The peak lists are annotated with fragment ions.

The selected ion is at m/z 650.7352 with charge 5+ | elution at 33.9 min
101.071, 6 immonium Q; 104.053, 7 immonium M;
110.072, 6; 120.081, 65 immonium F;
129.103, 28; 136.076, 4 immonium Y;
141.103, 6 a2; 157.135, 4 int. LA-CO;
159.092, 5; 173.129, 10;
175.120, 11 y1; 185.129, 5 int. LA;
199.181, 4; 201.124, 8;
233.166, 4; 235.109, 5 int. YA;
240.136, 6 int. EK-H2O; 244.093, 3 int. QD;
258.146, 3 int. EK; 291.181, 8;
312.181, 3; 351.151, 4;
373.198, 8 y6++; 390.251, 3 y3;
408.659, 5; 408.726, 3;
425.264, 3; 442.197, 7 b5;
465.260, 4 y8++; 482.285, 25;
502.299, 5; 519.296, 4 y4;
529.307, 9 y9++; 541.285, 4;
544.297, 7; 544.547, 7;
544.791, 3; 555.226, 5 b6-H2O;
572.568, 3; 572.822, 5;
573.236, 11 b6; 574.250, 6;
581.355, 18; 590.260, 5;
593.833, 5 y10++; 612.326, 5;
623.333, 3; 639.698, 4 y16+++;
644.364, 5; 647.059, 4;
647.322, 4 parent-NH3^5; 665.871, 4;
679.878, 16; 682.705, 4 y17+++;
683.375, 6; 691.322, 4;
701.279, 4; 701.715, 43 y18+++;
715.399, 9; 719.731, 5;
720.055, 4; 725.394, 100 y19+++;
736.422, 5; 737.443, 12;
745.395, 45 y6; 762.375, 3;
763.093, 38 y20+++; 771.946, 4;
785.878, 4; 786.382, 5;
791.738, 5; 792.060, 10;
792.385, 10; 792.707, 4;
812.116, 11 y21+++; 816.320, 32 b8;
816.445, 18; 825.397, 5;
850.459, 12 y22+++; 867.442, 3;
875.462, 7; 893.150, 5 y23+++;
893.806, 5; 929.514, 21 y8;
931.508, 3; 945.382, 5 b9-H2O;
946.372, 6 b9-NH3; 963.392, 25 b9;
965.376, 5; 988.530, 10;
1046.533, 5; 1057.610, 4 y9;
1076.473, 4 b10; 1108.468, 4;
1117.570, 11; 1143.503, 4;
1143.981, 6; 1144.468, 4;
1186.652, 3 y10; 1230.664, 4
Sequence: APDGTMQDFLAGENRYALLEKIAPEESKR (very high, 99%)
Modified residues: none
Calculated mass: 3248.6136 Da
Mass error: +8.0 ppm
Share of listed intensity explained: 58%
Bonds covered: 16 of 28
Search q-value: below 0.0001
Observed mass: 3248.640 Da

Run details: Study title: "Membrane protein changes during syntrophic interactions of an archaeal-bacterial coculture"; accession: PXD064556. The study's record names Nitratidesulfovibrio vulgaris str. Hildenborough and Methanococcus maripaludis S2. The sample: material: whole cells; medium: CCMA medium, anaerobic, 37 °C; time: stationary phase. Proteins were cut into peptides with trypsin. Fragmentation was carried out by HCD, with Orbitrap Exploris 480 as the instrument.